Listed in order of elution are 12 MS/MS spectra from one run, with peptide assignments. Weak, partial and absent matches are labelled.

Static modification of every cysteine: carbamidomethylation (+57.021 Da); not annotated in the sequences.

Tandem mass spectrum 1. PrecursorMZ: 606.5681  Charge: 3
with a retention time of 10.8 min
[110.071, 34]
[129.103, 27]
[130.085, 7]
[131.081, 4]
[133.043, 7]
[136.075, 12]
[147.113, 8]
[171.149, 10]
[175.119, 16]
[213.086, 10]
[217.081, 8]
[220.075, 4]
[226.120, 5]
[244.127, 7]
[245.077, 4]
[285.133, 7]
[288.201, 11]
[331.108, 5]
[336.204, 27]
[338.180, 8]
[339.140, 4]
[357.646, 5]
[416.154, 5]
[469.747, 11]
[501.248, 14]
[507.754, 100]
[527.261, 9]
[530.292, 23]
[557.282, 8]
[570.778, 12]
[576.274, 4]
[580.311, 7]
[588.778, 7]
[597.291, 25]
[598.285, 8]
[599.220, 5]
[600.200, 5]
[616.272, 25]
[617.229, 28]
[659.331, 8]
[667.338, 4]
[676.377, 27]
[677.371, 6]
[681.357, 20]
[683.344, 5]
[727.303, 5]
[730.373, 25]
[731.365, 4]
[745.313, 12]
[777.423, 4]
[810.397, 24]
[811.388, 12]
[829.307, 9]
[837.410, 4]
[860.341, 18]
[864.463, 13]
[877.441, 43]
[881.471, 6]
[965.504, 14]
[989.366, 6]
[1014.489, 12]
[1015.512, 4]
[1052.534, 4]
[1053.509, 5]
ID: SNHYDPDEDEDYYR
Estimated confidence: 0.99
Peaks accounted for: 110.071 [imm(H)], 136.075 [imm(Y)], 175.119 [y1], 338.180 [y2], 339.140 [b3], 357.646 [b6 2+], 416.154 [internal HYD], 501.248 [y3], 599.220 [b5-H2O], 600.200 [b5-NH3], 616.272 [y4], 617.229 [b5], 727.303 [y5-H2O], 745.313 [y5], 829.307 [b7], 860.341 [y6], 989.366 [y7]
Probable second peptide in the scan: VVHFAEPGAGTK, 2+, precursor 606.82. Ions: 147.113 [y1], 336.204 [b3], 530.292 [y6], 659.331 [y7], 730.373 [y8], 877.441 [y9]

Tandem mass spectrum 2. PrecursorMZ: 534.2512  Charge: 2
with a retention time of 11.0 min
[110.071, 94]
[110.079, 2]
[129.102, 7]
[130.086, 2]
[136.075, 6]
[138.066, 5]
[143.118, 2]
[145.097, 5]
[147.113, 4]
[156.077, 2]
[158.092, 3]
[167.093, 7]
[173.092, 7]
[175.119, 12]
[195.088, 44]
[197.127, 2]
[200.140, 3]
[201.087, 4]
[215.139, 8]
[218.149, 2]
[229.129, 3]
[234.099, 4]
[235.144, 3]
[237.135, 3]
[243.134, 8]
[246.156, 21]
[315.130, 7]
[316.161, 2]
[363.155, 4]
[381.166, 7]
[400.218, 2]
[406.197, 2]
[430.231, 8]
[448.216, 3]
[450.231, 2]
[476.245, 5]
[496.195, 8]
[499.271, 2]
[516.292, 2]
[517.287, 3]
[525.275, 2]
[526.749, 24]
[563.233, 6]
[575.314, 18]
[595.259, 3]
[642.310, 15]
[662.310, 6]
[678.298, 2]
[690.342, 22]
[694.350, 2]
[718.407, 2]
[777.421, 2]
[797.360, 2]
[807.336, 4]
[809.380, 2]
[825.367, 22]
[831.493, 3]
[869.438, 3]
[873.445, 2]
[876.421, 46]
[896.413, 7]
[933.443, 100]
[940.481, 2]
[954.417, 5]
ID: IEYVDESGR
Estimated confidence: 0.90
Peaks accounted for: 136.075 [imm(Y)], 158.092 [y1-NH3], 175.119 [y1], 215.139 [a2], 243.134 [b2], 406.197 [b3], 448.216 [y4], 662.310 [y6], 825.367 [y7], 954.417 [y8]

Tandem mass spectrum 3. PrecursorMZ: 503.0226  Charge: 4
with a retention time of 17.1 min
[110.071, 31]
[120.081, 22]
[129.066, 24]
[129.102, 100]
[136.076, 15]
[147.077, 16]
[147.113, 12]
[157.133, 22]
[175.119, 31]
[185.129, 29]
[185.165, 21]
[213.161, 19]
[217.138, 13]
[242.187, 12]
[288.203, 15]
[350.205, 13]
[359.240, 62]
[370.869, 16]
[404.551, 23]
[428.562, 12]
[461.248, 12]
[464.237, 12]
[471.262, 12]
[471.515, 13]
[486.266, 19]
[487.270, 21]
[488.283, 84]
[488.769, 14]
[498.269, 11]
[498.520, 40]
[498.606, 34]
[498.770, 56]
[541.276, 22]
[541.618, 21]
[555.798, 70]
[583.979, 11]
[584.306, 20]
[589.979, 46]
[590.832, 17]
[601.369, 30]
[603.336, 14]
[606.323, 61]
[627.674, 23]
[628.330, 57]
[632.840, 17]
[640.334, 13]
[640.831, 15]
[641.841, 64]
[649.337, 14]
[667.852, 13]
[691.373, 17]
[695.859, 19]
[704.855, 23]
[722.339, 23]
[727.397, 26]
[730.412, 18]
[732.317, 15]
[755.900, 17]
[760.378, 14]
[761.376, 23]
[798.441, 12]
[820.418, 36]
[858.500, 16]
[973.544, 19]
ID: GALKEEVATHDKEIEALR
Estimated confidence: 0.99
Peaks accounted for: 110.071 [imm(H)], 129.066 [b2], 157.133 [internal AL-CO], 175.119 [y1], 185.129 [internal AL], 242.187 [internal LK], 288.203 [y2], 359.240 [y3], 370.869 [y9 3+], 404.551 [y10 3+], 461.248 [y12 3+], 487.270 [y8 2+], 488.283 [y4], 488.769 [y17 4+], 498.520 [parent-H2O 4+], 498.770 [parent-NH3 4+], 555.798 [y9 2+], 589.979 [y15 3+], 601.369 [y5], 606.323 [y10 2+], 627.674 [y16 3+], 628.330 [b6], 632.840 [y11-H2O 2+], 640.334 [b12 2+], 640.831 [b12 2+ 13C], 641.841 [y11 2+], 691.373 [y12 2+], 695.859 [b13-H2O 2+], 704.855 [b13 2+], 727.397 [b7], 730.412 [y6], 755.900 [y13 2+], 798.441 [b8], 820.418 [y14 2+], 858.500 [y7]

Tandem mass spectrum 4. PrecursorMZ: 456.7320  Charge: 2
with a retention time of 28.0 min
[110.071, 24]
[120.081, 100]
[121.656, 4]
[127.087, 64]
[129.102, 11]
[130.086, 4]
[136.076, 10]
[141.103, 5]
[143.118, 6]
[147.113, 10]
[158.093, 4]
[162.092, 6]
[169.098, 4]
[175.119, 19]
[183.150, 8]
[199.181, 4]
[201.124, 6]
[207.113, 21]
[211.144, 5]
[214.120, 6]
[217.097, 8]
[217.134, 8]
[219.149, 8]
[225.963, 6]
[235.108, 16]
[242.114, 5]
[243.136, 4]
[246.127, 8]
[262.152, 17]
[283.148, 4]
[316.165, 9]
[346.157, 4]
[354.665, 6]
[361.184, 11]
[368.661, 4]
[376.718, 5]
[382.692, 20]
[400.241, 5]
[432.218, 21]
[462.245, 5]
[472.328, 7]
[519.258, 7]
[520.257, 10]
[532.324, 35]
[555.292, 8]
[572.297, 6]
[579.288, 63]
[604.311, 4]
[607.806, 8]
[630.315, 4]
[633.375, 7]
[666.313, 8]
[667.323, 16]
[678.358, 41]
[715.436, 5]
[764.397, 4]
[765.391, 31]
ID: FSVFAGER
Estimated confidence: 0.99
Peaks accounted for: 120.081 [imm(F)], 158.093 [y1-NH3], 175.119 [y1], 207.113 [a2], 217.097 [b2-H2O], 235.108 [b2], 316.165 [b3-H2O], 361.184 [y3], 432.218 [y4], 579.288 [y5], 678.358 [y6], 765.391 [y7]

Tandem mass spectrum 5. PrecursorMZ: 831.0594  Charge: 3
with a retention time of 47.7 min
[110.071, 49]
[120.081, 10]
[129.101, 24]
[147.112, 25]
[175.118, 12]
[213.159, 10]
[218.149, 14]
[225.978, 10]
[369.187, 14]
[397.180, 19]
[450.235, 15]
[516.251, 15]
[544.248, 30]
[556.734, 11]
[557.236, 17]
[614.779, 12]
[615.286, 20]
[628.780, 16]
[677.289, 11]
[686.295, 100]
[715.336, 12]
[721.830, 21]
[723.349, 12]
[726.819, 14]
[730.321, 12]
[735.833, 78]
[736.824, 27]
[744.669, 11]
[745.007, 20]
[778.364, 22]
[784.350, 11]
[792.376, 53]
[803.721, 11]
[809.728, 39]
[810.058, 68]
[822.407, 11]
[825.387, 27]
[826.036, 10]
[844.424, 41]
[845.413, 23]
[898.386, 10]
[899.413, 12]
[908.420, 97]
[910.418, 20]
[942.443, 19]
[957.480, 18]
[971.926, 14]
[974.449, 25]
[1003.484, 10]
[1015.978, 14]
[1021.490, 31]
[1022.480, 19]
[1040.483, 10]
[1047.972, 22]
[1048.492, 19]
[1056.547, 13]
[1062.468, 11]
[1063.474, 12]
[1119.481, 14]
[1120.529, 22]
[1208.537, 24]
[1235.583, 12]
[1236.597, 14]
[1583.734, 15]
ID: TGTHFWGFQGHDVIPDM[Oxidation]VTMAK
Estimated confidence: 0.98
Peaks accounted for: 110.071 [imm(H)], 120.081 [imm(F)], 129.101 [y1-H2O], 147.112 [y1], 213.159 [internal VI], 218.149 [y2], 369.187 [a4], 397.180 [b4], 450.235 [y4], 516.251 [a5], 544.248 [b5], 628.780 [b11 2+], 677.289 [b12-H2O 2+], 686.295 [b12 2+], 715.336 [y13 2+], 726.819 [b13-H2O 2+], 730.321 [b6], 735.833 [b13 2+], 778.364 [y20 3+], 792.376 [b14 2+], 825.387 [parent-NH3 3+], 908.420 [y8], 971.926 [b17 2+], 974.449 [y17 2+], 1003.484 [y9-H2O], 1021.490 [y9], 1047.972 [y18 2+], 1062.468 [b9], 1063.474 [b19-NH3 2+], 1119.481 [b10], 1235.583 [y11], 1236.597 [y11 13C], 1583.734 [b14]

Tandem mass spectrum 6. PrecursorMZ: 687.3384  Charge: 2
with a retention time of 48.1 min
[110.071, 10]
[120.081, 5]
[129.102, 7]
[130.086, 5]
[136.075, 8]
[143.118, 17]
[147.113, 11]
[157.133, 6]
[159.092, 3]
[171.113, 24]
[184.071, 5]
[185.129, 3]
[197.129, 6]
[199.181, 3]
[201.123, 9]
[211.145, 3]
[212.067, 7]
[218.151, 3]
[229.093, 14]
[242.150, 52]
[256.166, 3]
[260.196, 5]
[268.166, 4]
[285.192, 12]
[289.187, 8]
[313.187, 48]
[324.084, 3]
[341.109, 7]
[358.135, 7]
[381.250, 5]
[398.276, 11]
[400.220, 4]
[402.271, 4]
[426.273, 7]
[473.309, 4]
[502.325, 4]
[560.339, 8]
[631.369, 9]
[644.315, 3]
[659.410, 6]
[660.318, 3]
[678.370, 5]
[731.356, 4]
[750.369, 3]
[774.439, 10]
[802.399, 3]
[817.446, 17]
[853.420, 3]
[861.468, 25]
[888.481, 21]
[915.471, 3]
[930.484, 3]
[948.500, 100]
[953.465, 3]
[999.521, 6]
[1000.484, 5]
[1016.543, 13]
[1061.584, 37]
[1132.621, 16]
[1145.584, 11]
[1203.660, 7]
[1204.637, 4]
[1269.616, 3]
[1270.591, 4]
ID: NNEQAWEEILK
Estimated confidence: 0.99
Peaks accounted for: 129.102 [y1-H2O], 130.086 [y1-NH3], 147.113 [y1], 159.092 [imm(W)], 212.067 [b2-NH3], 229.093 [b2], 260.196 [y2], 341.109 [b3-NH3], 358.135 [b3], 400.220 [y6-H2O 2+], 502.325 [y4], 631.369 [y5], 817.446 [y6], 888.481 [y7], 999.521 [y8-NH3], 1016.543 [y8], 1145.584 [y9]
Probable second peptide in the scan: GLAAISSDVSALAAK, 2+, precursor 687.38. Ions: 171.113 [b2], 218.151 [y2], 242.150 [b3], 289.187 [y3], 313.187 [b4], 402.271 [y4], 426.273 [b5], 473.309 [y5], 560.339 [y6], 659.410 [y7], 774.439 [y8], 861.468 [y9], 948.500 [y10], 1061.584 [y11], 1132.621 [y12], 1203.660 [y13]

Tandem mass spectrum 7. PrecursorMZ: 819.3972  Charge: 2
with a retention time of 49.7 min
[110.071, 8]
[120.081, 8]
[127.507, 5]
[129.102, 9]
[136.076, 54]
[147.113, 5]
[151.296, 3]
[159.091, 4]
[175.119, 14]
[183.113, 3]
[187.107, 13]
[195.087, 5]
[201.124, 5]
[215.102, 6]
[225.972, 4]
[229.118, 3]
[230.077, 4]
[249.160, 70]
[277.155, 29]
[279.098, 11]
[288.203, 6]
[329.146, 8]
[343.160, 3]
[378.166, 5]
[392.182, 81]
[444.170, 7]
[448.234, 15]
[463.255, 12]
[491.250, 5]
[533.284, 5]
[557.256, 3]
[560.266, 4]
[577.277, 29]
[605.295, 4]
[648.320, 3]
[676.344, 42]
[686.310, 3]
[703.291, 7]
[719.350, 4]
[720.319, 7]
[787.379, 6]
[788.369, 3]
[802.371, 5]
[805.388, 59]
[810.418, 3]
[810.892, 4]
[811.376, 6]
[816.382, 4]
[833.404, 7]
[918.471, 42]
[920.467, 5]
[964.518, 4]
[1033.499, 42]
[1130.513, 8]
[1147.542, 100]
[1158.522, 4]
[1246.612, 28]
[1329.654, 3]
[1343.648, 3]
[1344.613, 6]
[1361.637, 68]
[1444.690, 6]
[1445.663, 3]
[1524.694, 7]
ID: LYDVNDLEVECLR
Estimated confidence: 0.99
Peaks accounted for: 136.076 [imm(Y)], 175.119 [y1], 187.107 [internal DV-CO], 201.124 [internal DL-CO], 215.102 [internal DV], 229.118 [internal DL], 230.077 [internal ND], 249.160 [a2], 277.155 [b2], 279.098 [internal YD], 288.203 [y2], 329.146 [internal DVN], 343.160 [internal NDL], 378.166 [internal YDV], 392.182 [b3], 444.170 [internal DVND], 448.234 [y3], 463.255 [a4], 491.250 [b4], 577.277 [y4], 605.295 [b5], 676.344 [y5], 703.291 [b6-NH3], 720.319 [b6], 787.379 [y6-H2O], 805.388 [y6], 816.382 [b7-NH3], 833.404 [b7], 918.471 [y7], 1033.499 [y8], 1130.513 [y9-NH3], 1147.542 [y9], 1246.612 [y10], 1344.613 [y11-NH3], 1361.637 [y11], 1445.663 [b12-H2O], 1524.694 [y12]

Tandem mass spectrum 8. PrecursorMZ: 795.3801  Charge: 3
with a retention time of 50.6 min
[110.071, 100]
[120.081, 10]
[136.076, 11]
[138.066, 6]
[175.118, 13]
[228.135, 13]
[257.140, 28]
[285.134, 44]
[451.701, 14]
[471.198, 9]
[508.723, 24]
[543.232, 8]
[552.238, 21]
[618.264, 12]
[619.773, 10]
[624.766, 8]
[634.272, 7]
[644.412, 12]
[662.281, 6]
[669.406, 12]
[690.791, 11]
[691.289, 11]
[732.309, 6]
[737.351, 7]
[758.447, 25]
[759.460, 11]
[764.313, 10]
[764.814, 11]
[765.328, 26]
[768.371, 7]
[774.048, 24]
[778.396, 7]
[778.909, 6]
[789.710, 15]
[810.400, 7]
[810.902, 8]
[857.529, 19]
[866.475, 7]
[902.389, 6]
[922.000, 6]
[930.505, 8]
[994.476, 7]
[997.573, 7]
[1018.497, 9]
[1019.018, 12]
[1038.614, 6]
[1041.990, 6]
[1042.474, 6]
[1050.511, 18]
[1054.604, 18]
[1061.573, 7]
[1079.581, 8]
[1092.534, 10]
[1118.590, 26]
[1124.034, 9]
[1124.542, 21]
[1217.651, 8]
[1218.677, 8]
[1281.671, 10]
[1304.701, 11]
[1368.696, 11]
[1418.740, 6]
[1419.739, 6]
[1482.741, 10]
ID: HFADFFHNSYGGM[Oxidation]VNSALVVR
Estimated confidence: 0.99
Peaks accounted for: 110.071 [imm(H)], 120.081 [imm(F)], 136.076 [imm(Y)], 175.118 [y1], 257.140 [a2], 285.134 [b2], 451.701 [b7 2+], 471.198 [b4], 508.723 [b8 2+], 543.232 [b9-H2O 2+], 552.238 [b9 2+], 618.264 [b5], 624.766 [b10-H2O 2+], 644.412 [y6], 662.281 [b11 2+], 690.791 [b12 2+], 691.289 [b12 2+ 13C], 758.447 [y7], 764.313 [b13 2+], 764.814 [b13 2+ 13C], 765.328 [b6], 774.048 [parent-CH4SO 3+], 778.396 [y15-CH4SO 2+], 789.710 [parent-NH3 3+], 810.400 [y15 2+], 810.902 [y15 2+ 13C], 857.529 [y8], 902.389 [b7], 997.573 [y10-CH4SO], 1018.497 [y19-CH4SO 2+], 1041.990 [y19-NH3 2+], 1050.511 [y19 2+], 1054.604 [y11-CH4SO], 1061.573 [y10], 1118.590 [y11], 1124.034 [y20 2+], 1124.542 [y20 2+ 13C], 1281.671 [y12], 1304.701 [y13-CH4SO], 1368.696 [y13], 1418.740 [y14-CH4SO], 1419.739 [y14-CH4SO 13C], 1482.741 [y14]

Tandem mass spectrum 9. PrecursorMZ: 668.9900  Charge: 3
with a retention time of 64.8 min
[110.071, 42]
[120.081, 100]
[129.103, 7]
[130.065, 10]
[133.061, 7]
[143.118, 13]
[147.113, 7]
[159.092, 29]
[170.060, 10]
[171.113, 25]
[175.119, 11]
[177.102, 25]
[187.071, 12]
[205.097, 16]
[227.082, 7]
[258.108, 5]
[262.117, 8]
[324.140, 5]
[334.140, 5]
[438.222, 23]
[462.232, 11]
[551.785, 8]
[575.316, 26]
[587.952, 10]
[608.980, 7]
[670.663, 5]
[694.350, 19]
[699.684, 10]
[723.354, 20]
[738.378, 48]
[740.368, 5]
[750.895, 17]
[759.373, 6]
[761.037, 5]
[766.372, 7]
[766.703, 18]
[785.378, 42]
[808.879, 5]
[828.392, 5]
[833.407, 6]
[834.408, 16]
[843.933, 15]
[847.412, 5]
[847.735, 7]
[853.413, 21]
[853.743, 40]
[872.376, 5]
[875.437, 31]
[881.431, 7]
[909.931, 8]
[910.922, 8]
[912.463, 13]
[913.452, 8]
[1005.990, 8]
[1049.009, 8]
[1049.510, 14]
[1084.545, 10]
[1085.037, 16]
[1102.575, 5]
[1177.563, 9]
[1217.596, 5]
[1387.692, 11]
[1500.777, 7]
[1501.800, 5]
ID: WGPFSNLWEHNMLVM[Oxidation]K
Estimated confidence: 0.55
Other candidates: WGPFSNLWEHNM[Oxidation]LVMK (0.35)
The doubt is over which residue is modified.
Peaks accounted for (first sequence): 110.071 [imm(H)], 120.081 [imm(F)], 129.103 [y1-H2O], 147.113 [y1], 159.092 [imm(W)], 587.952 [y14 3+], 759.373 [y12 2+], 847.412 [b14-H2O 2+], 881.431 [y14 2+], 909.931 [y15 2+]
Probable second peptide in the scan: IGFGEASGEHWLGLDNLHYLTGER, 4+, precursor 668.58. Ions: 171.113 [b2], 175.119 [y1], 462.232 [y4], 575.316 [y5], 738.378 [y6], 875.437 [y7], 1217.596 [y10], 1387.692 [y12], 1500.777 [y13]

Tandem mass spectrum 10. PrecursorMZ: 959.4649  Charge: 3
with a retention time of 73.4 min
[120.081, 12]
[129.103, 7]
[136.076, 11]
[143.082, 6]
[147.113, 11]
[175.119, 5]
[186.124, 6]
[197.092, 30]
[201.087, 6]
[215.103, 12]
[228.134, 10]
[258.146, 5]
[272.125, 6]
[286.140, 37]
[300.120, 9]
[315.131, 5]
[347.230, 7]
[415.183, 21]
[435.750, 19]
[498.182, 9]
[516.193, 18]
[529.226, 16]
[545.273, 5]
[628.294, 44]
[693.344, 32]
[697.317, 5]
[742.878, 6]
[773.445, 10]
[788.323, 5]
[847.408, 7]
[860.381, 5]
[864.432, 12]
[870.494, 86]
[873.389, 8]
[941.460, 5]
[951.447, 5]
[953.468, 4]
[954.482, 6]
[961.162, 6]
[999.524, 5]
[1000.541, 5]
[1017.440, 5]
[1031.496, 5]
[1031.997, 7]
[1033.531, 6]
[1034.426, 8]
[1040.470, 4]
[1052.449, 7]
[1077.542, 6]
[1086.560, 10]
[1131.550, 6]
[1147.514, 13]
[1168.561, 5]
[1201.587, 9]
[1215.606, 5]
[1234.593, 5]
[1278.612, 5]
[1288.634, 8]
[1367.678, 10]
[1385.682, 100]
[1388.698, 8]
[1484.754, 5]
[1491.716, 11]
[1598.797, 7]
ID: [Acetyl]-TAAENVCYTLINVPSDSEPPSEISLK
Estimated confidence: 0.99
Peaks accounted for: 129.103 [y1-H2O], 136.076 [imm(Y)], 143.082 [internal AA], 147.113 [y1], 197.092 [b2-H2O], 201.087 [internal AE], 215.103 [b2], 228.134 [internal IN], 258.146 [a3], 272.125 [internal AAE], 286.140 [b3], 300.120 [internal PSD], 315.131 [internal AEN], 347.230 [y3], 415.183 [b4], 435.750 [y8 2+], 516.193 [internal PSDSE], 529.226 [b5], 628.294 [b6], 693.344 [y13 2+], 742.878 [y14 2+], 773.445 [y7], 788.323 [b7], 870.494 [y8], 953.468 [parent-H2O 3+], 1034.426 [b9-H2O], 1086.560 [y10], 1147.514 [b10-H2O], 1201.587 [y11], 1278.612 [b11], 1288.634 [y12], 1367.678 [y13-H2O], 1385.682 [y13], 1484.754 [y14], 1491.716 [b13], 1598.797 [y15]

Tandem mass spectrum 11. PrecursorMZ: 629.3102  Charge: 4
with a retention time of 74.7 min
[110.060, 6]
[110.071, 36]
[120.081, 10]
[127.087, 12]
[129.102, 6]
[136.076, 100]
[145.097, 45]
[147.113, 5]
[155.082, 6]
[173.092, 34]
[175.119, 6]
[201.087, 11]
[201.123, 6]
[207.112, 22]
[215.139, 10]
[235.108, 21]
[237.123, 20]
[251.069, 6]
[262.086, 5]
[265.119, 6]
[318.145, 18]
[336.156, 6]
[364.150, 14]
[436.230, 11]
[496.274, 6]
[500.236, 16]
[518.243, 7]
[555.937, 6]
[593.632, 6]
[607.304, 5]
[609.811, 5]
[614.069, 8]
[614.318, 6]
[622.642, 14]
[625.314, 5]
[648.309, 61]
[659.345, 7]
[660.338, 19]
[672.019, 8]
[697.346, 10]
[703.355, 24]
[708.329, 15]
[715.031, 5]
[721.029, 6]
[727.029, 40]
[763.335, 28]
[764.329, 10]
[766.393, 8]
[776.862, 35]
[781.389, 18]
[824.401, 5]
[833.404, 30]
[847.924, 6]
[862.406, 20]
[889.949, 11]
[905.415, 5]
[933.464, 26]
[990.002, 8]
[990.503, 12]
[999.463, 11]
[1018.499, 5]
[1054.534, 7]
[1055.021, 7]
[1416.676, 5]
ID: ATYAELSILHSDTLHVDPDNFR
Estimated confidence: 0.99
Peaks accounted for: 110.071 [imm(H)], 120.081 [imm(F)], 136.076 [imm(Y)], 145.097 [a2], 155.082 [b2-H2O], 173.092 [b2], 175.119 [y1], 201.087 [internal AE], 201.123 [internal LS], 207.112 [internal YA-CO], 215.139 [internal TL], 235.108 [internal YA], 237.123 [internal TY-CO], 265.119 [internal TY], 318.145 [b3-H2O], 336.156 [b3], 364.150 [internal YAE], 436.230 [y3], 500.236 [y8 2+], 518.243 [y13 3+], 555.937 [y14 3+], 593.632 [y15 3+], 607.304 [y10 2+], 622.642 [y16 3+], 648.309 [y5], 660.338 [y17 3+], 703.355 [y18 3+], 708.329 [y12 2+], 727.029 [y19 3+], 763.335 [y6], 776.862 [y13 2+], 781.389 [y20 3+], 824.401 [y14-H2O 2+], 833.404 [y14 2+], 862.406 [y7], 889.949 [y15 2+], 933.464 [y16 2+], 990.002 [y17 2+], 990.503 [y17 2+ 13C], 999.463 [y8]

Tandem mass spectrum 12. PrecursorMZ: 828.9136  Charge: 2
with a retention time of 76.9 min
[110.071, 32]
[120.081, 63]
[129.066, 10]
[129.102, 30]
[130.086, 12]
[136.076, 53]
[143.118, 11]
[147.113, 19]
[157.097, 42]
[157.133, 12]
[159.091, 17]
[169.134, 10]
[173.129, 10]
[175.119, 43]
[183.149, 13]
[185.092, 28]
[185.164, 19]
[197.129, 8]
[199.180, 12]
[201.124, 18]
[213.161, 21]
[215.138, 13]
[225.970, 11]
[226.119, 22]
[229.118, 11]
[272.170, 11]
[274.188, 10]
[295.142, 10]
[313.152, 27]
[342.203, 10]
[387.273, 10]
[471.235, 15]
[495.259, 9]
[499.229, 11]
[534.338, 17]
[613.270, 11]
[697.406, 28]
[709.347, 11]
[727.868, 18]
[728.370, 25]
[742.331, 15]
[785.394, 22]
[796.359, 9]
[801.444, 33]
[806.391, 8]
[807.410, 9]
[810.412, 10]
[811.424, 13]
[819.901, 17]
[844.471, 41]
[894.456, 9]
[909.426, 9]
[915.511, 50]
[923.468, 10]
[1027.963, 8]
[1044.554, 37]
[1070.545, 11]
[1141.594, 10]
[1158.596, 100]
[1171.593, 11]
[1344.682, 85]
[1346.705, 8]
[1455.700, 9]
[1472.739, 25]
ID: SPQWNEAFYFLVR
Estimated confidence: 0.99
Peaks accounted for: 120.081 [imm(F)], 136.076 [imm(Y)], 157.097 [a2], 159.091 [imm(W)], 175.119 [y1], 185.092 [b2], 185.164 [internal LV-CO], 213.161 [internal LV], 226.119 [internal PQ], 274.188 [y2], 295.142 [b3-H2O], 313.152 [b3], 387.273 [y3], 471.235 [a4], 499.229 [b4], 534.338 [y4], 613.270 [b5], 697.406 [y5], 727.868 [y11-H2O 2+], 728.370 [y11-H2O 2+ 13C], 785.394 [y12 2+], 819.901 [parent-H2O 2+], 844.471 [y6], 915.511 [y7], 1044.554 [y8], 1158.596 [y9], 1344.682 [y10], 1455.700 [y11-NH3], 1472.739 [y11]

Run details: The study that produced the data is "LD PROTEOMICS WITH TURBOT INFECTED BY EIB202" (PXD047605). The sample was taken from Scophthalmus maximus. Sample details: material: liver lipid droplets; time: 48 hours post-injection; treatment: PBS injection (control). Peptides were produced with trypsin as the protease. Spectra were acquired by HCD fragmentation; the instrument was Q Exactive HF.